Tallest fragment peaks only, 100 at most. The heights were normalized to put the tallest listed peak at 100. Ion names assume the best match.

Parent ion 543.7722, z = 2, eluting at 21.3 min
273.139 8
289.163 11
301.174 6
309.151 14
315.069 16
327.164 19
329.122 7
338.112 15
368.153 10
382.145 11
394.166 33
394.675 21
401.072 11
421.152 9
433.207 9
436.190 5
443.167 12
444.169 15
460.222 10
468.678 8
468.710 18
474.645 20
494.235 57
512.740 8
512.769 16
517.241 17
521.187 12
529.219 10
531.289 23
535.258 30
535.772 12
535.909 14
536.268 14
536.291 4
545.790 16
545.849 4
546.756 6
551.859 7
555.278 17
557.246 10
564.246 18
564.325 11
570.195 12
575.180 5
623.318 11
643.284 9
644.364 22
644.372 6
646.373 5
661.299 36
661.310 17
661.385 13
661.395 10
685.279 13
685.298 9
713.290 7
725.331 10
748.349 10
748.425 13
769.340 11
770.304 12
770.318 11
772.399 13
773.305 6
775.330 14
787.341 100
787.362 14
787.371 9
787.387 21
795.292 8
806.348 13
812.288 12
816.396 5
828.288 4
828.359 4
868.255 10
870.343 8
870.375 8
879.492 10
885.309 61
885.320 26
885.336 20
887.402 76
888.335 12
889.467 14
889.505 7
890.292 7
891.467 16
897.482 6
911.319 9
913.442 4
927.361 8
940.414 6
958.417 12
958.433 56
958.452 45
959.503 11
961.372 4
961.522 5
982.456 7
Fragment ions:
mz,ion
289.163,y2
443.167,b3
531.289,y4
535.258,prec-NH3++
644.372,y5
685.298,b5
870.375,y6-NH3
887.402,y6
940.414,y7-H2O
958.433,y7
Proposed peptides:
1. KAY(+79.97)IEINR | 99%
PTMs: phosphorylation on Y3
Molecular formula: C45H76N13O16P
Calculated mass: 1085.5271 Da
Precursor error: +2.6 ppm
Matched intensity: 16%
Bonds covered: 6 of 7
Source protein: Zinc finger protein 638 (ZNF638, Q14966)
Observed mass: 1085.530 Da

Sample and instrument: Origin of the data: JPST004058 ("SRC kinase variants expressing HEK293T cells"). Sample source (organism): Homo sapiens. The peptides result from digestion with trypsin.